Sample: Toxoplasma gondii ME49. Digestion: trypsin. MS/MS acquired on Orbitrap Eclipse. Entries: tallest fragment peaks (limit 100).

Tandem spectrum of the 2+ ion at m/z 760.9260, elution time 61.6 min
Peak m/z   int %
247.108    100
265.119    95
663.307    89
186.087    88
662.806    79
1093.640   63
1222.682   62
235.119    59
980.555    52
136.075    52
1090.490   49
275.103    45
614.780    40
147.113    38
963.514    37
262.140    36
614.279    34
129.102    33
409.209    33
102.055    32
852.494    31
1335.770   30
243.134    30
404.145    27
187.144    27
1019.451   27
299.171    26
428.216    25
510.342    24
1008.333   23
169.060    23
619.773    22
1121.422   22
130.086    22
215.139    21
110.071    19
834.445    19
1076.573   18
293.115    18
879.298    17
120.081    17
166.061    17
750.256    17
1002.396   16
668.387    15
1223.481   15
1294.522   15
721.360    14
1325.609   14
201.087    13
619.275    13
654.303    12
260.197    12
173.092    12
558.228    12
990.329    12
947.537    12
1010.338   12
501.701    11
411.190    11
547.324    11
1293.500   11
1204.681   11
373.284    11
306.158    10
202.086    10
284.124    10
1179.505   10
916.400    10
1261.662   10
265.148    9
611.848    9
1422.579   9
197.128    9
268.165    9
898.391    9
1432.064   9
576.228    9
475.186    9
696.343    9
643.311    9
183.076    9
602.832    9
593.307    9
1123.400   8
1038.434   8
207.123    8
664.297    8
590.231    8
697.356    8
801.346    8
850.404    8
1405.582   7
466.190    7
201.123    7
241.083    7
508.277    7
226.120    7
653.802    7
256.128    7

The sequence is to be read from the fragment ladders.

A neutral mass of 1519.837 Da follows from the precursor at m/z 760.9260 with charge 2+.

The y series goes from the C-terminus, and its starting value is water plus a proton (19.018):
y1 147.113: +128.095 = K
y2 260.197: +113.084 = L/I
y3 373.284: +113.087 = L/I
y4 510.342: +137.058 = H
y 852.494: +342.152 = residues left unassigned
y 980.555: +128.061 = Q
y 1093.640: +113.085 = L/I
y 1222.682: +129.042 = E
y 1335.770: +113.088 = L/I
From the final y ion to the whole peptide (MH+): 185.07 = tentatively A + N, or G + Q, order unknown

b ladder from the N-terminus, baseline proton = 1.007:
b2 186.087: +185.080 = tentatively A + N, or G + Q, order unknown
b3 299.171: +113.084 = L/I
b4 428.216: +129.045 = E
b 1261.662: +833.446 = residues left unassigned
From the last b ion up to MH+ less water: 241.17 = tentatively K + L/I, order unknown

What the steps support is [gap 185.080]LELQ[gap 342.152]HLLK; they leave the rest open. Mass does not tell L from I, so L stands for either.

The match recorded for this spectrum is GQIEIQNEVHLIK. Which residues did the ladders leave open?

The gap of 185.080 is GQ, calculated 185.080.
The gap of 342.152 is NEV, calculated 342.154.
Its calculated mass is 1519.836 Da, and the precursor gives 1519.837.

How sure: 0.99
Peaks accounted for: 147.113 -> y1, 260.197 -> y2, 373.284 -> y3, 510.342 -> y4, 852.494 -> y7, 980.555 -> y8, 1093.640 -> y9, 547.324 -> y9^2, 1222.682 -> y10, 611.848 -> y10^2, 1335.770 -> y11, 668.387 -> y11^2, 186.087 -> b2, 299.171 -> b3, 428.216 -> b4, 1261.662 -> b11, 129.102 -> y1-H2O, 130.086 -> y1-NH3, 1204.681 -> y10-H2O, 602.832 -> y10-H2O^2, 169.060 -> b2-NH3, 411.190 -> b4-NH3, 102.055 -> imm E, 110.071 -> imm H